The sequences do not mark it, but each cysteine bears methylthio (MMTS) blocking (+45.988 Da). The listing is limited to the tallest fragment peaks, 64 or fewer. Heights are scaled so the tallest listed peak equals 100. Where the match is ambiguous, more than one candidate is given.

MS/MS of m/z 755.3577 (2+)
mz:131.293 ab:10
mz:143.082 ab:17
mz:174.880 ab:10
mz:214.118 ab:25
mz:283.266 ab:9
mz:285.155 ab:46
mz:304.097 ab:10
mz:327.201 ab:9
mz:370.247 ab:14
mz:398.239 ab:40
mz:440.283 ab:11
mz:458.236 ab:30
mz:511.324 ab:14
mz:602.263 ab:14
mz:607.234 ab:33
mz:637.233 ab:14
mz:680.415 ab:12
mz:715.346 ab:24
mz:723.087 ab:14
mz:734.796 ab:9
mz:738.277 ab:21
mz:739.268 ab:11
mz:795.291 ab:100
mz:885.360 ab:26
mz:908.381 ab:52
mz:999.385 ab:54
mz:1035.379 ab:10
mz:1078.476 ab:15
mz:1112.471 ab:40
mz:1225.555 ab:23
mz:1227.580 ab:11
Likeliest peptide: AAAALINFTEDCPK
How sure: 0.99
Mods: only the fixed ones | Chemical formula: C65H104N16O21S2 | Bonds covered: 7 of 13 | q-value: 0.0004 | Measured neutral mass: 1508.701 Da | Stretches of unproven order: N7-F8, E10-K14
What each peak is:
mz:131.293 ab:10 unknown
mz:143.082 ab:17 b2
mz:174.880 ab:10 unknown
mz:214.118 ab:25 b3
mz:283.266 ab:9 unknown
mz:285.155 ab:46 b4
mz:304.097 ab:10 unknown
mz:327.201 ab:9 int. AAAL
mz:370.247 ab:14 a5
mz:398.239 ab:40 b5
mz:440.283 ab:11 unknown
mz:458.236 ab:30 unknown
mz:511.324 ab:14 b6
mz:602.263 ab:14 unknown
mz:607.234 ab:33 unknown
mz:637.233 ab:14 y5
mz:680.415 ab:12 unknown
mz:715.346 ab:24 unknown
mz:723.087 ab:14 unknown
mz:734.796 ab:9 unknown
mz:738.277 ab:21 y6
mz:739.268 ab:11 unknown
mz:795.291 ab:100 unknown
mz:885.360 ab:26 unknown
mz:908.381 ab:52 unknown
mz:999.385 ab:54 y8
mz:1035.379 ab:10 unknown
mz:1078.476 ab:15 unknown
mz:1112.471 ab:40 y9
mz:1225.555 ab:23 y10
mz:1227.580 ab:11 unknown

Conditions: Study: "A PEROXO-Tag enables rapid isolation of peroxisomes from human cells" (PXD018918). organism=Homo sapiens. The sample: strain: HEK293T; material: whole-cell lysate; extract: none (whole-cell digest); pool: Control-PEROXO and HA-PEROXO cells combined, high pH fractionated. Peptides were produced with trypsin as the protease. Acquired on Q Exactive HF-X.